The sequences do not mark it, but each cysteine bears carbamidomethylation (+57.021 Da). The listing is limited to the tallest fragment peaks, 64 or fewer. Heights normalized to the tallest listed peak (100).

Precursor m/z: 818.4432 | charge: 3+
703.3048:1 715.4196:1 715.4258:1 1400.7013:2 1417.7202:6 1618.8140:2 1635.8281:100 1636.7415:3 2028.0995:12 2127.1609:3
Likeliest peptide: YYVPNNATLVVAGDIKTEETKK
Chance of being right: 60%
Next best: something else [40%]
Neutral mass: 2452.308 Da
Labelled peaks: {"2028.0995": "y19", "2127.1609": "y20"}

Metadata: In terms of species, the sample is from Chryseobacterium nematophagum. Sample details: material: culture supernatant (secreted proteins); time: overnight culture; extract: TCA precipitation. Protease: trypsin. Data acquired on timsTOF HT.